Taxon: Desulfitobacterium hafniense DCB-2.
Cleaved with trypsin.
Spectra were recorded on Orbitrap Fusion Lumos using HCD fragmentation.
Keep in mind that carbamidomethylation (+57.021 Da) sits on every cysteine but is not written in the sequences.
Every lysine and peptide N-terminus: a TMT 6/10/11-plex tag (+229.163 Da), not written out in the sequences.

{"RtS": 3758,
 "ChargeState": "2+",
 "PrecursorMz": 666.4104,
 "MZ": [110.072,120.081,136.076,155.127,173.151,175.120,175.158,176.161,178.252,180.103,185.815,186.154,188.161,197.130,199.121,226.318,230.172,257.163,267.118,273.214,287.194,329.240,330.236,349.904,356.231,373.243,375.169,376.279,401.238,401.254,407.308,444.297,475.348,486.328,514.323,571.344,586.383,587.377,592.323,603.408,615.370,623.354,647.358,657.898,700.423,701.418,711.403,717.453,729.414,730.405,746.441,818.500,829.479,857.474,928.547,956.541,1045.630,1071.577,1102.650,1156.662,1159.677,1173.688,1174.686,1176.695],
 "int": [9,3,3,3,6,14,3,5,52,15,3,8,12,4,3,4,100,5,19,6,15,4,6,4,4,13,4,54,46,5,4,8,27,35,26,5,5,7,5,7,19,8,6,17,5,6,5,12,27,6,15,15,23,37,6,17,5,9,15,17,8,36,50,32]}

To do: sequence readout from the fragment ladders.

A neutral mass of 1330.806 Da follows from the precursor at m/z 666.4104 with charge 2+.

y series, read from the C-terminus, beginning at water plus a proton (19.018):
y1 376.279: +357.261 = K(+229.16)
y2 475.348: +99.069 = V
y3 603.408: +128.060 = Q
y4 717.453: +114.045 = N
y5 818.500: +101.047 = T
y7 1045.630: +227.130 = a mass that would fit A + R, or L/I + N, or Q + V
Step from the last y ion to MH+: 286.18 = G with the terminal +229.16

b fragments, read from the N-terminus, starting with one proton (1.007):
b1 287.194: +286.187 = G with the terminal +229.16
b2 401.238: +114.044 = N
b3 514.323: +113.085 = L/I
b4 615.370: +101.047 = T
b5 729.414: +114.044 = N
b6 857.474: +128.060 = Q
b7 956.541: +99.067 = V
Mass difference, last b ion to MH+ minus H2O: 357.26 = K(+229.16)

Peptide: GNLTNQVK | calculated mass: 1330.797 Da. Caveat: nothing in these steps tells L from I.

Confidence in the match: 99%
Assigned peaks:
376.279: y1
475.348: y2
603.408: y3
717.453: y4
818.500: y5
1045.630: y7
287.194: b1
401.238: b2
514.323: b3
615.370: b4
729.414: b5
857.474: b6
956.541: b7
586.383: y3-NH3
700.423: y4-NH3
711.403: b5-H2O
373.243: a2
486.328: a3
587.377: a4
701.418: a5
829.479: a6
928.547: a7
657.898: p-NH3^2+
230.172: tag ion